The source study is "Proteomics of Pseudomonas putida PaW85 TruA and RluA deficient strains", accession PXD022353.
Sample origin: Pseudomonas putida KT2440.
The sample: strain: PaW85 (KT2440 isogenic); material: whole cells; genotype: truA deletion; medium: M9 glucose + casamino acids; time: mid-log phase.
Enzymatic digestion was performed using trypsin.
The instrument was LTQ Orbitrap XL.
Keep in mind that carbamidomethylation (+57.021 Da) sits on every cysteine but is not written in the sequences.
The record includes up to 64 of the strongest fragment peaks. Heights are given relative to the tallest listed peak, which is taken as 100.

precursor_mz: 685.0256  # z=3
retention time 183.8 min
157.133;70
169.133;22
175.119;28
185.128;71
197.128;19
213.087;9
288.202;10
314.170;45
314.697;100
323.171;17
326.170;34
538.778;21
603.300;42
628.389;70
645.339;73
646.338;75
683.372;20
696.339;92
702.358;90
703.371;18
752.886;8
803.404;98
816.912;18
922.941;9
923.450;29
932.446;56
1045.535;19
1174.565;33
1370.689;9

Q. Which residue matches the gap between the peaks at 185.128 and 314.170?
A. A difference of 129.042 is observed; it matches glutamate (E), residue mass 129.043.

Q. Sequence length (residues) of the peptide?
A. It contains 19 residues.

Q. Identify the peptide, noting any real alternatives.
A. ALELGAQPVEIETGPMELR - 0.99

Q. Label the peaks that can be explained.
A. {"175.119": "y1", "288.202": "y2", "645.339": "y5", "323.171": "y5 2+", "702.358": "y6", "803.404": "y7", "932.446": "y8", "1045.535": "y9", "1174.565": "y10", "1370.689": "y12", "185.128": "b2", "314.170": "b3", "683.372": "b7", "157.133": "a2", "169.133": "internal PV-CO", "197.128": "internal PV", "326.170": "internal PVE"}

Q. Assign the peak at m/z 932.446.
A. mz=932.446; ion=y8; description=the last 8 residues (ETGPMELR), charge 1+